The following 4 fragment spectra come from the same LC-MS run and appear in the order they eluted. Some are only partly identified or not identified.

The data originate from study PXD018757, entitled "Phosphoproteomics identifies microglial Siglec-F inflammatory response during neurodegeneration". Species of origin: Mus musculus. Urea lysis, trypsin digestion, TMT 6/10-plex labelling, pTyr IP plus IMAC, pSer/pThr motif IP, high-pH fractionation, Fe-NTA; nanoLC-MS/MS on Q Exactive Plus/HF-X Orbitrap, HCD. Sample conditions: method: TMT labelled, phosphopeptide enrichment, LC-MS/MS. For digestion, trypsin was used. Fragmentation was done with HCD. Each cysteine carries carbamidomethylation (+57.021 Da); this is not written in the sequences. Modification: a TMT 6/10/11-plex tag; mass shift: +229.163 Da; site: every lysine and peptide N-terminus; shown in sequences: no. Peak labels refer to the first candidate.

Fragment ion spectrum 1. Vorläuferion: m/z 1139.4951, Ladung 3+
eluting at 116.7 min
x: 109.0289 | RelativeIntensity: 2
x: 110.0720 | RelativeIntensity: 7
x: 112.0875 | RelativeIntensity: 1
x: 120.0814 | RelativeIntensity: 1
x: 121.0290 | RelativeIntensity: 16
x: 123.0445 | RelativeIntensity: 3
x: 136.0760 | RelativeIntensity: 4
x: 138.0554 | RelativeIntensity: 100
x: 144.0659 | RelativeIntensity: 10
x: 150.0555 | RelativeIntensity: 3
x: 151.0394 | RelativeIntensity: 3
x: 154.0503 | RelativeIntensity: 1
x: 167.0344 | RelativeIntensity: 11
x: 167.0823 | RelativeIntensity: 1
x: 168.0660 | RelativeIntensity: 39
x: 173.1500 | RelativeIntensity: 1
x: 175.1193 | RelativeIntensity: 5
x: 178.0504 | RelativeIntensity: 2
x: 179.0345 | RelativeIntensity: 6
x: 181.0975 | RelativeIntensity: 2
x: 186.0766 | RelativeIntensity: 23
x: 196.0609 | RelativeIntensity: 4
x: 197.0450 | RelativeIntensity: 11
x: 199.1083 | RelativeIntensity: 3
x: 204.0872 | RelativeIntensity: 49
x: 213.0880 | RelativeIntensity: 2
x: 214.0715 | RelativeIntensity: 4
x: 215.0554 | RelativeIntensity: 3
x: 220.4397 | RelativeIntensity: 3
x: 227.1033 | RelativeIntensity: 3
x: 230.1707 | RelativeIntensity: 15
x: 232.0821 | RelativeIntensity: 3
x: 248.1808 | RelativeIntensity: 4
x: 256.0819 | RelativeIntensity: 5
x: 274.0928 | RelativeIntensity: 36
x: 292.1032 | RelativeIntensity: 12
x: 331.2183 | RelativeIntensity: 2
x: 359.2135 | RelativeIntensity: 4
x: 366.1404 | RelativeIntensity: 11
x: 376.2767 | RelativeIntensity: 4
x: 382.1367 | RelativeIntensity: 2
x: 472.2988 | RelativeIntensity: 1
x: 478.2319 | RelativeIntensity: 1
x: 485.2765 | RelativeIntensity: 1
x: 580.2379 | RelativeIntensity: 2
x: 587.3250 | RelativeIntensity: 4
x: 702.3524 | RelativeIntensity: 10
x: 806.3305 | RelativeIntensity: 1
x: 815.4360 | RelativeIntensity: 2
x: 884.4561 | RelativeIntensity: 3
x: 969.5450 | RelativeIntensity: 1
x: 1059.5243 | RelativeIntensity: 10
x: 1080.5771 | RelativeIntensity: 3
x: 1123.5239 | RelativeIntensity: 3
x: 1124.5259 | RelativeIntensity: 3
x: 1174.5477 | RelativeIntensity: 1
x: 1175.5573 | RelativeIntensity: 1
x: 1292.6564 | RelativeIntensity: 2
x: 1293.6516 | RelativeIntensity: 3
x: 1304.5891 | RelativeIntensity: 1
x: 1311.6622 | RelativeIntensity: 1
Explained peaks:
- 175.1193: y1
- 1123.5239: y9
- 359.2135: b1
- 472.2988: b2
- 587.3250: b3
- 702.3524: b4
- 815.4360: b5
- 1059.5243: y9-CH4SO
- 1174.5477: y10-CH4SO
- 884.4561: b6-H3PO4
- 331.2183: a1
- 110.0720: immonium H
- 112.0875: immonium R-NH3
- 136.0760: immonium Y
- 230.1707: cleaved tag
- 1124.5259: y9 isotope
- 1175.5573: y10-CH4SO isotope
Best match: ELDDIS(ph)LTPDPEPT(ph)HEDPNYLM(ox)ANER - toss-up, 45% or ELDDIS(ph)LT(ph)PDPEPTHEDPNYLM(ox)ANER - long shot, 25% or ELDDISLT(ph)PDPEPT(ph)HEDPNYLM(ox)ANER - long shot, 20%
Too few site-determining ions to place the modification firmly.
Precursor neutral mass: 3415.463 Da

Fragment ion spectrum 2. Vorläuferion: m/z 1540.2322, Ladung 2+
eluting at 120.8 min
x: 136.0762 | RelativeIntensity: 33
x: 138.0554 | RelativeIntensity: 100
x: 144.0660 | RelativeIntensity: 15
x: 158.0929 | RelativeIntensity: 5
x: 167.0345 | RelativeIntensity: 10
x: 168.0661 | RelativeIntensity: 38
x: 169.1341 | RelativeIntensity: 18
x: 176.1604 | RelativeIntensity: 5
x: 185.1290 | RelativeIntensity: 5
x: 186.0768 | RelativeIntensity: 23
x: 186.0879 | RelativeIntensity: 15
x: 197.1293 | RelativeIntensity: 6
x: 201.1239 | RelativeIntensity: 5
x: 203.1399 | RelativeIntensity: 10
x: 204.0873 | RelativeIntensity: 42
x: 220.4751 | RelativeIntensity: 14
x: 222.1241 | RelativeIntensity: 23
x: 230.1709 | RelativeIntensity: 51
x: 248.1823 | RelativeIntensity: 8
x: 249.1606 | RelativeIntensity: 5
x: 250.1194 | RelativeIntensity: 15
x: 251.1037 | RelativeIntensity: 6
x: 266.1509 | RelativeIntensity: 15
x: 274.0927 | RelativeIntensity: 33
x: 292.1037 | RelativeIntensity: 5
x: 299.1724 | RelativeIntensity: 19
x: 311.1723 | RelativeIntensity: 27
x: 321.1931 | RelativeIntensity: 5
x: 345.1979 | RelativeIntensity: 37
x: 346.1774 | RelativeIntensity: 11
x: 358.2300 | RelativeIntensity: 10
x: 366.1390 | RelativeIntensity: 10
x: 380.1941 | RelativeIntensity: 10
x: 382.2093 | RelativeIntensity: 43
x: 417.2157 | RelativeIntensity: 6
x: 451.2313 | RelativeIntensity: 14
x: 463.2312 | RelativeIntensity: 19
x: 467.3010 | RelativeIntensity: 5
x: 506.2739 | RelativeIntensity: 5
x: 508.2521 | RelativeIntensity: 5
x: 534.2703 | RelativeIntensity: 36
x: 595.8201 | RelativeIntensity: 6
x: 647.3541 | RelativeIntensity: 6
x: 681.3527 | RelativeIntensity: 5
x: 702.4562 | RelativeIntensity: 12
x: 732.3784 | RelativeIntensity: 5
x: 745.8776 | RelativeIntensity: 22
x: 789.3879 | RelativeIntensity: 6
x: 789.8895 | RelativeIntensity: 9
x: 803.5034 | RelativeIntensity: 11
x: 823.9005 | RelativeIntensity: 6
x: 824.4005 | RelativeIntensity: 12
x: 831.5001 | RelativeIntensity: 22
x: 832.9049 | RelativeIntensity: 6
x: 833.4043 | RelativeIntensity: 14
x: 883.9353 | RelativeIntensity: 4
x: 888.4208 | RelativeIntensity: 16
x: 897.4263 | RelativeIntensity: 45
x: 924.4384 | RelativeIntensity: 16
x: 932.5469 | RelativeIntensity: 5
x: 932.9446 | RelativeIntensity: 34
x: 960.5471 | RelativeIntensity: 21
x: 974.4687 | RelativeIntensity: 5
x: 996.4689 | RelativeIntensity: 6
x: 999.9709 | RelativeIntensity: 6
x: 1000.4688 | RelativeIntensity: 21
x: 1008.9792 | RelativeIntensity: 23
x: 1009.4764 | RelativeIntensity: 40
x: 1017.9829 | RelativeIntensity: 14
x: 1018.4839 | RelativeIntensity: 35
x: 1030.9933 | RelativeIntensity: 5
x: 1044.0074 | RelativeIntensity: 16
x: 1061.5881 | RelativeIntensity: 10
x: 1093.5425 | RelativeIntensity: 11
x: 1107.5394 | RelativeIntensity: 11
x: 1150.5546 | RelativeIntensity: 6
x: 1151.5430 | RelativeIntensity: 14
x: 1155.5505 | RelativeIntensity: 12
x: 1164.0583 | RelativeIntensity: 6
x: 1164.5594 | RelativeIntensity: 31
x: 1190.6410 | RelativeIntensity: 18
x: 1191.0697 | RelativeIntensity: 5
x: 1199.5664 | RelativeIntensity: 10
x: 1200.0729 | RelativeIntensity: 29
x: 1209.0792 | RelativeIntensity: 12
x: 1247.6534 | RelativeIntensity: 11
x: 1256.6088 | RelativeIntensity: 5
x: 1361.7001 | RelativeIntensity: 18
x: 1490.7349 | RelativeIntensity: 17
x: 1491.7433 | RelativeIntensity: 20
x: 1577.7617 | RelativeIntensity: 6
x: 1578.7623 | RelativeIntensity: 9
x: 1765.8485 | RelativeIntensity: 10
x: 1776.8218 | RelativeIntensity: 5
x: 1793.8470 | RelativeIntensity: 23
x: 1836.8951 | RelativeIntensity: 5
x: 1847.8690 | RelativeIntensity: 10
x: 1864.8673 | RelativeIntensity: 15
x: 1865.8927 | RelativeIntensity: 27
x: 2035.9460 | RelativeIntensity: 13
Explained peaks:
- 203.1399: y2
- 345.1979: b1
- 702.4562: b2
- 831.5001: b3
- 960.5471: b4
- 1061.5881: b5
- 1190.6410: b6
- 1247.6534: b7
- 1361.7001: b8
- 1490.7349: b9
- 1577.7617: b10
- 1793.8470: b12
- 897.4263: b12(2+)
- 1864.8673: b13
- 932.9446: b13(2+)
- 185.1290: y2-H2O
- 1491.7433: y15-H3PO4
- 1776.8218: b12-NH3
- 888.4208: b12-H2O(2+)
- 1847.8690: b13-NH3
- 924.4384: b13-NH3(2+)
- 974.4687: b14-H2O(2+)
- 1017.9829: b15-H3PO4(2+)
- 803.5034: a3
- 932.5469: a4
- 1765.8485: a12
- 1836.8951: a13
- 299.1724: internal NAI
- 311.1723: internal PVN
- 382.2093: internal PVNA
- 136.0762: immonium Y
- 230.1709: cleaved tag
- 1578.7623: b10 isotope
Best match: DKEETEGNESSEATS(ph)PVNAIYSLA - likely, 65% or DKEETEGNESSEAT(ph)SPVNAIYSLA - long shot, 30%
Too few site-determining ions to place the modification firmly.
Precursor neutral mass: 3078.450 Da

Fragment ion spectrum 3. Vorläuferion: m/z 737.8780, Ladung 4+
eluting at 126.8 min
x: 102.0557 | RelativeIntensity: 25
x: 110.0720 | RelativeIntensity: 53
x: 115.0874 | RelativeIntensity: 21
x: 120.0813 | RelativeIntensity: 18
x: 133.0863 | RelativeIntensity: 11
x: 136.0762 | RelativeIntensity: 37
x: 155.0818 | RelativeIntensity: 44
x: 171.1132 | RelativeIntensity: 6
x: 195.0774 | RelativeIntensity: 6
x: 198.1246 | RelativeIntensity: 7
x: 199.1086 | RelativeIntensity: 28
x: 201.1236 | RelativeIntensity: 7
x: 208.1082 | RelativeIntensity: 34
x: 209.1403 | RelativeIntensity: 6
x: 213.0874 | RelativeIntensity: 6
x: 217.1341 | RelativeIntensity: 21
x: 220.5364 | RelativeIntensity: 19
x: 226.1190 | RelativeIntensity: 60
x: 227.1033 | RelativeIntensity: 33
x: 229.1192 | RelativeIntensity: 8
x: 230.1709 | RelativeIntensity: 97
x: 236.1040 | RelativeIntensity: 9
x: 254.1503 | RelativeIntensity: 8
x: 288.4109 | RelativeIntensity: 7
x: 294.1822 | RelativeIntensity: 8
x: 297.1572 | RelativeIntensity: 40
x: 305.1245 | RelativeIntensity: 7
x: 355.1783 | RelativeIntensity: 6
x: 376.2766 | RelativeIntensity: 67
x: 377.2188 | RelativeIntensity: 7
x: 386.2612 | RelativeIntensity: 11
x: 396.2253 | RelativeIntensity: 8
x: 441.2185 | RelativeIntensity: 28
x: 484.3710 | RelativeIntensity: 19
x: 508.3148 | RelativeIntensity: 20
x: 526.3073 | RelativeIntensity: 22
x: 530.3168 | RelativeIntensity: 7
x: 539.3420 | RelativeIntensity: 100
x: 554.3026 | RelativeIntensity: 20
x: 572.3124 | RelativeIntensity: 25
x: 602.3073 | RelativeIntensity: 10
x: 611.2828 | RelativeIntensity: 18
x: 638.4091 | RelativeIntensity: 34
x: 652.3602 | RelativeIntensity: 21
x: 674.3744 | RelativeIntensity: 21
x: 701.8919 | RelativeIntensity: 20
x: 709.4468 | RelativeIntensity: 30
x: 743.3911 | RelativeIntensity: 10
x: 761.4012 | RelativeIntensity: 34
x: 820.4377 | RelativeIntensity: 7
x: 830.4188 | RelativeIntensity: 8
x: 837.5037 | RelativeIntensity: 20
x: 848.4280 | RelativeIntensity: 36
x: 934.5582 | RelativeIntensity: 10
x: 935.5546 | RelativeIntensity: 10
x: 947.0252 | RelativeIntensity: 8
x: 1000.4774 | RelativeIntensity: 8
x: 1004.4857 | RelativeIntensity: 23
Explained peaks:
- 376.2766: y1
- 539.3420: y2
- 638.4091: y3
- 709.4468: y4
- 837.5037: y6
- 934.5582: y7
- 530.3168: b4
- 674.3744: b6
- 761.4012: b7
- 848.4280: b8
- 572.3124: y9-NH3(2+)
- 743.3911: b7-H2O
- 830.4188: b8-H2O
- 1004.4857: b10-H3PO4
- 820.4377: a8
- 226.1190: internal PGA
- 297.1572: internal PGAA
- 396.2253: internal PGAAV
- 102.0557: immonium E
- 120.0813: immonium F
- 136.0762: immonium Y
- 230.1709: cleaved tag
- 935.5546: y7 isotope
Best match: VSGGSGSSSS(ph)PFLDLTPEPGAAVYK - likely, 65% or VSGGSGSSSSPFLDLT(ph)PEPGAAVYK - long shot, 15% or VSGGSGSSS(ph)SPFLDLTPEPGAAVYK - long shot, 10% or something unlisted - long shot, 10%
Too few site-determining ions to place the modification firmly.
Precursor neutral mass: 2947.483 Da

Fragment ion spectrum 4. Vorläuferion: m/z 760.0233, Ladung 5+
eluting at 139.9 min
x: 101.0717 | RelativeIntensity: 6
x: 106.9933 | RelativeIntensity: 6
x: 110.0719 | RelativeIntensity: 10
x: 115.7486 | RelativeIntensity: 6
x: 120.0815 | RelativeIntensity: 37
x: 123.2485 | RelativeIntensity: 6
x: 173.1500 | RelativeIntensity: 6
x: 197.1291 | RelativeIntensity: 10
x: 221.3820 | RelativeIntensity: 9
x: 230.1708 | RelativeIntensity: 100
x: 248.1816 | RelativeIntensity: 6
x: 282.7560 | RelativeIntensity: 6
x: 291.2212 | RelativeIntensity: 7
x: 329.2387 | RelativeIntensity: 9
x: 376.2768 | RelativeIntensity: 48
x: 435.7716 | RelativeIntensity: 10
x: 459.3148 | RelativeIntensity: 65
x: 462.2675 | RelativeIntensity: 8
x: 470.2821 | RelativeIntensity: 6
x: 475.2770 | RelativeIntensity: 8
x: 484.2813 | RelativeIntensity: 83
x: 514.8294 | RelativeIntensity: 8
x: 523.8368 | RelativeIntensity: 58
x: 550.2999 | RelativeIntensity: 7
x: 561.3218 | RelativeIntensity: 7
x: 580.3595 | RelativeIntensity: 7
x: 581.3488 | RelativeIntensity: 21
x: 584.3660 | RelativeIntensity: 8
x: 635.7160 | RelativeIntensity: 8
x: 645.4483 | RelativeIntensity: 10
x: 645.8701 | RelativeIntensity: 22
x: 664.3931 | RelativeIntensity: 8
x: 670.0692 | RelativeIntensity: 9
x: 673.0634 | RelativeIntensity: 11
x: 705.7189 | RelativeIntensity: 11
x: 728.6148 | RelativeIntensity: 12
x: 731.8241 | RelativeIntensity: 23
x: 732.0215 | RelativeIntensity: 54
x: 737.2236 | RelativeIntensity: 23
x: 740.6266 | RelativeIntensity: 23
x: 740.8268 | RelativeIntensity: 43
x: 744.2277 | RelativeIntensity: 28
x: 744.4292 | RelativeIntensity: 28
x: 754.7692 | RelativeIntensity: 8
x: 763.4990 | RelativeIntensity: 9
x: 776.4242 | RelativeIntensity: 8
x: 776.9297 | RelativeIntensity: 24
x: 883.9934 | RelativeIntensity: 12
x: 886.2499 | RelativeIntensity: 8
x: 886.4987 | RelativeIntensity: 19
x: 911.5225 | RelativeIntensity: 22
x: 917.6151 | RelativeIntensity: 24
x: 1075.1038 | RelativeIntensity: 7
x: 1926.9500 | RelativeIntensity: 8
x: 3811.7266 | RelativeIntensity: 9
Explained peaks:
- 376.2768: y1
- 917.6151: y4
- 459.3148: y4(2+)
- 523.8368: y5(2+)
- 581.3488: y6(2+)
- 645.8701: y7(2+)
- 776.4242: y9(2+)
- 329.2387: b1
- 550.2999: b10(3+)
- 514.8294: y5-H2O(2+)
- 484.2813: b7-H3PO4(2+)
- 584.3660: internal PEK
- 120.0815: immonium F
- 230.1708: cleaved tag
Best match: VTRPNTS(ph)PEKPVSVTINFEDEPSKK - likely, 75% or VTRPNT(ph)SPEKPVSVTINFEDEPSKK - long shot, 5% or VT(ph)RPNTSPEKPVSVTINFEDEPSKK - long shot, 5%
Too few site-determining ions to place the modification firmly.
Precursor neutral mass: 3795.080 Da